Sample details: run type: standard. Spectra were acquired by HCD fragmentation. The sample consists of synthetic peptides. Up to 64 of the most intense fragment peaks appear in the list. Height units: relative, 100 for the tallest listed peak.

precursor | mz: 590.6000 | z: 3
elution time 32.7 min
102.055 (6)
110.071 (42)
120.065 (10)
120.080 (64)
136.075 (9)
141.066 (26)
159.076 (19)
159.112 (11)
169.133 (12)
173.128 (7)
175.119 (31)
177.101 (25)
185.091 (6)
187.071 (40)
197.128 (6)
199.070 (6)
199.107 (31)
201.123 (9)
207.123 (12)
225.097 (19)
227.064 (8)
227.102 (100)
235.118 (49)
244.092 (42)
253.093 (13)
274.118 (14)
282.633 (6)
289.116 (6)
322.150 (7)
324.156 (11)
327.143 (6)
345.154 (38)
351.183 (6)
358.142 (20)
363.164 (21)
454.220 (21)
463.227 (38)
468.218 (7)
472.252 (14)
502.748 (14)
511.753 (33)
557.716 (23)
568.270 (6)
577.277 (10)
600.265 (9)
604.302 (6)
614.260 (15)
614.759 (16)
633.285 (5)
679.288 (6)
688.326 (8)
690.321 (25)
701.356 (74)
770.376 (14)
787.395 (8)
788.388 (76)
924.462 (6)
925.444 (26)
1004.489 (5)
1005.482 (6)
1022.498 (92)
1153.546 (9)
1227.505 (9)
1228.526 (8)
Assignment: ADGFPEMPHSPAQTER (99%)
Elemental formula: C75H112N22O26S
Monoisotopic mass: 1768.7839 Da
Bond coverage: 10 of 15
Measured neutral mass: 1768.778 Da
Order taken from the database: A1-D2, P5-E6, A12-E15
Ion assignments:
- 102.055: imm. E
- 110.071: imm. H
- 120.080: imm. F
- 159.076: a2
- 175.119: y1
- 185.091: int SP
- 187.071: b2
- 199.107: int PE-28
- 207.123: int PH-28
- 225.097: int HS
- 227.102: int PE
- 235.118: int PH
- 244.092: b3
- 322.150: int PHS
- 351.183: y6^2
- 358.142: int PEM
- 454.220: y8-18^2
- 463.227: y8^2
- 502.748: y9-18^2
- 511.753: y9^2
- 568.270: y10-18^2
- 577.277: y10^2
- 604.302: y5
- 633.285: y11-17^2
- 679.288: int PEMPHS
- 690.321: y12^2
- 701.356: y6
- 770.376: y7-18
- 788.388: y7
- 925.444: y8
- 1004.489: y9-18
- 1022.498: y9
- 1153.546: y10